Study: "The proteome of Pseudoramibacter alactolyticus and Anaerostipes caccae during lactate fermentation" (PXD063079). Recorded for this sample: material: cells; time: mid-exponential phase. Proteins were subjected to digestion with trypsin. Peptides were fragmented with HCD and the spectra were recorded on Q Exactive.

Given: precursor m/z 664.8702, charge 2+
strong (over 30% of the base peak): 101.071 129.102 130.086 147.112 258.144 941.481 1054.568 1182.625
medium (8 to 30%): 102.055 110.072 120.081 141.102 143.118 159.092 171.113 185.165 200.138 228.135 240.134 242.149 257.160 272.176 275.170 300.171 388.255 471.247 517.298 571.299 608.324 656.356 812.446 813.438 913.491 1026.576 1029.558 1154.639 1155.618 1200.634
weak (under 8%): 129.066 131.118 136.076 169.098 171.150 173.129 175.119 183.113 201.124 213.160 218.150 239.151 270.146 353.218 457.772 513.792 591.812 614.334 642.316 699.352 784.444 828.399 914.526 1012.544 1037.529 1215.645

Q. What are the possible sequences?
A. LWDRLQELQK
Probability: 99%

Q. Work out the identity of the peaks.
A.
b7+ 941.481
y1-H2O+ 129.102
y1+ 147.112
b8+ 1054.568
y2-NH3+ 258.144
Q immonium 101.071
y1-NH3+ 130.086
b9+ 1182.625
p-NH3++ 656.356
b6+ 812.446
y2-H2O+ 257.160
a7+ 913.491
a8+ 1026.576
y2+ 275.170
int(LQ) 242.149
b7++ 471.247
y3+ 388.255
a2+ 272.176
y8+ 1029.558
E immonium 102.055
b4+ 571.299
y9++ 608.324
W immonium 159.092
b2+ 300.171
y4+ 517.298
y7++ 457.772
y9+ 1215.645
a6+ 784.444
b9++ 591.812
b8-NH3+ 1037.529
y7+ 914.526
y8-NH3+ 1012.544

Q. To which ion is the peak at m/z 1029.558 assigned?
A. The ion y8+ accounts for m/z 1029.558: the last 8 residues (DRLQELQK), charge 1+.

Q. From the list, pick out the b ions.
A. b2, b4, b6, b7, b8 and b9.

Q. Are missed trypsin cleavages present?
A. The missed-cleavage count is 1, with no cut after R4.

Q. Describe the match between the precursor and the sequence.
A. theoretical_mz=664.8697; error=+0.8 ppm.